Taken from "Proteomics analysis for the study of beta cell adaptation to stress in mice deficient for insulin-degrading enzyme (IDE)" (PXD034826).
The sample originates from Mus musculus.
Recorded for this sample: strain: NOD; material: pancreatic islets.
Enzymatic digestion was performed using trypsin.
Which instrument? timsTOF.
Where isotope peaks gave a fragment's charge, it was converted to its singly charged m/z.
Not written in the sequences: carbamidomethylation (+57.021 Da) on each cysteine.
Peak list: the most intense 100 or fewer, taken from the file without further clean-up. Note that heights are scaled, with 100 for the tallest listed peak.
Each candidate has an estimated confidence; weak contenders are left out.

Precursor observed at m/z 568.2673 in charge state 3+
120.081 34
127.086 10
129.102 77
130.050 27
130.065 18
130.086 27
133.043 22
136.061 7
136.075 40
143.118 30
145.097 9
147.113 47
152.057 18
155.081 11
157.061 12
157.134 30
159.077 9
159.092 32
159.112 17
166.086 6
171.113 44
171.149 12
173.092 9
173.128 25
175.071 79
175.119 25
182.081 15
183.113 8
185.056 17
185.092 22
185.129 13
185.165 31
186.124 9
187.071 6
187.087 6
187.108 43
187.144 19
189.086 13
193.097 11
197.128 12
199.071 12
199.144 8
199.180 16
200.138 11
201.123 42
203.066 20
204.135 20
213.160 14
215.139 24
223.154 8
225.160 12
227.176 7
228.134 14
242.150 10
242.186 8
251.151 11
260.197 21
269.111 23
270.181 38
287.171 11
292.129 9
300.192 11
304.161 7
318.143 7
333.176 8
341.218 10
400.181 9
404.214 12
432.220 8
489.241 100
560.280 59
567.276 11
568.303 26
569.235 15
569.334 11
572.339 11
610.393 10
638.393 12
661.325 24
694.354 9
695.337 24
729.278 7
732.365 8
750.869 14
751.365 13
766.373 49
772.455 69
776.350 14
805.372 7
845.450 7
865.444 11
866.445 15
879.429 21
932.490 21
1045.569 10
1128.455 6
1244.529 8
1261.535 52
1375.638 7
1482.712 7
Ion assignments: 147.113 y1 +K, 260.197 y2 +L, 187.144 y3++ +I, 772.455 y7, 932.490 y8 +C, 1045.569 y9 +L, 750.869 y13++, 203.066 b2 +DS, 129.102 y1-H2O, 130.086 y1-NH3, 242.186 y2-H2O, 1482.712 y13-H2O, 185.056 b2-H2O, 175.071 a2, 133.043 imm. C(cam), 751.365 y13++ isotope
ID: DSGTCHLCPSNTILK
How sure: confident
Formula: C69H115N21O25S2; Monoisotopic mass: 1701.7814 Da; Cleavages seen: 7 of 14; Protein match: Endosome/lysosome-associated apoptosis and autophagy regulator 1 (Elapor1, A2AFS3); Measured neutral mass: 1701.780 Da; Residues whose order the peaks leave open: D1-S2, G3-H6, P9-T12